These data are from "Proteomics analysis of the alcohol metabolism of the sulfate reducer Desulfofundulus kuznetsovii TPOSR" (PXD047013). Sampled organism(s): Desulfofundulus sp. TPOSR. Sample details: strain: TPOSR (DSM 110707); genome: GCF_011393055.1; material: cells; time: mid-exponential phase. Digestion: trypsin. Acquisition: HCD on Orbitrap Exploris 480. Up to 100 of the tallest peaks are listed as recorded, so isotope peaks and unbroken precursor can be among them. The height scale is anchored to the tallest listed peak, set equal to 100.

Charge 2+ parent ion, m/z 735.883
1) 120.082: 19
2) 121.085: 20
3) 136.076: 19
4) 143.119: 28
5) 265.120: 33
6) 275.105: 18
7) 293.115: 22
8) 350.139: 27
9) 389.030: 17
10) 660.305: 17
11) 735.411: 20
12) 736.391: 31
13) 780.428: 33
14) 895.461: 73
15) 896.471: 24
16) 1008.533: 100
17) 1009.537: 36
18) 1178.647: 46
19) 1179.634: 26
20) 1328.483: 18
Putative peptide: EYGIIDEVLTYR
Chance of being right: 0.90
Also possible: nothing close
PTMs: none
Cleavages seen: 5 of 11
From protein: ATP-dependent Clp protease proteolytic subunit (clpP, A0A1M6IYQ1)
Residues: 183-194
Stretches of unproven order: E1-Y2, E7-R12
Explained peaks:
780.428  y6
895.461  y7
1008.533  y8
1178.647  y10
293.115  b2
350.139  b3
275.105  b2-H2O
265.120  a2
136.076  imm Y
896.471  y7 M+1
1009.537  y8 M+1